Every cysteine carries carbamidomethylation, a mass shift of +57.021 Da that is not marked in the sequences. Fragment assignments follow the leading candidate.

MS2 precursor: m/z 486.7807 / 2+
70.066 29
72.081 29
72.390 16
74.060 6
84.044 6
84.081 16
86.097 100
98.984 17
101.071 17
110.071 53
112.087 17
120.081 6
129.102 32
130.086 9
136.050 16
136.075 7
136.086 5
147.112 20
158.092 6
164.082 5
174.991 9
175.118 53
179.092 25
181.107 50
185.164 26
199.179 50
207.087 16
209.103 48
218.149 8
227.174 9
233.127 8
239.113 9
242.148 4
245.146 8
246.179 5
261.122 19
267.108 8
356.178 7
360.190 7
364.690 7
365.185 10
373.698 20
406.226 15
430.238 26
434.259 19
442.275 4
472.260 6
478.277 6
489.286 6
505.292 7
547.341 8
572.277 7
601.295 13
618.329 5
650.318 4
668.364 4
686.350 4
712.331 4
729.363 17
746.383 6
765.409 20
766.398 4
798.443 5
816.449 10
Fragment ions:
- 74.060: imm(T)
- 84.044: imm(E-H2O)
- 86.097: imm(L/I)
- 101.071: imm(Q)
- 112.087: imm(R-NH3)
- 158.092: y1-NH3
- 175.118: y1
- 199.179: a2
- 227.174: b2
- 245.146: y4++
- 364.690: y6-H2O++
- 365.185: y6-NH3++
- 373.698: y6++
- 430.238: y7++
- 472.260: y4-NH3
- 489.286: y4
- 601.295: y5-NH3
- 618.329: y5
- 729.363: y6-NH3
- 746.383: y6
- 798.443: b7
Candidate peptides:
  LIQETGRR | 0.99
PTMs: none; Theoretical neutral mass: 971.5512 Da; Explained intensity: 39%; Bond coverage: 5 of 7; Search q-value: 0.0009; Order not shown by the fragments: T5-R7

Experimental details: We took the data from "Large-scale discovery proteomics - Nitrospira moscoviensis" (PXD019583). Organism: Nitrospira moscoviensis. Protease for the digest: trypsin. Measurements were performed with Q Exactive as the instrument.